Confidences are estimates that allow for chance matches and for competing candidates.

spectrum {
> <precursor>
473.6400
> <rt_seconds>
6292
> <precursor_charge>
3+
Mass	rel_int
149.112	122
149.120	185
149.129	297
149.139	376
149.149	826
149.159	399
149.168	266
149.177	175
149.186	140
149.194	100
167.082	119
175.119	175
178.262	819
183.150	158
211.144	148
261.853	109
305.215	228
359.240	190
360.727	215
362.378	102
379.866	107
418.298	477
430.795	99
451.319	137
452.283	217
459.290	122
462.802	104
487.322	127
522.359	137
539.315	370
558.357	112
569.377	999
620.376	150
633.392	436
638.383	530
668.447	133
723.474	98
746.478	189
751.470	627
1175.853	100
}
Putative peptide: [TMTpro]-FSVLVPLLAR
P(correct): 0.99
Runners-up: n/a
Mods: a TMTpro tag on the N-terminus
Elemental formula: C62[13C]7H116N14[15N]2O15
Calculated monoisotopic mass: 1417.8982 Da
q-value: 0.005
Protein: Peroxisomal coenzyme A diphosphatase NUDT7 (Nudt7, Q99P30)
Organism: Mus musculus
Measured neutral mass: 1417.898 Da
Order not fixed by the main ion series: P6-L7, L8-A9
Matched peaks: 175.12 (y1+), 305.22 (tag ion), 359.24 (y3+), 452.28 (b1+), 539.32 (b2+), 569.38 (y5+), 620.38 (b3-H2O+), 638.38 (b3+), 668.45 (y6+), 723.47 (a4+), 751.47 (b4+)

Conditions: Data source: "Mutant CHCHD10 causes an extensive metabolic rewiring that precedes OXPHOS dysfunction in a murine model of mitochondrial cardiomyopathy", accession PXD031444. The specimen is from Mus musculus. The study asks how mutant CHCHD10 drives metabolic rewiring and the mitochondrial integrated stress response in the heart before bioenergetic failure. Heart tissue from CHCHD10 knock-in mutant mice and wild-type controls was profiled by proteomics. Experimental condition: material: heart. The proteins were cleaved with trypsin. Acquisition: HCD on Orbitrap Fusion Lumos.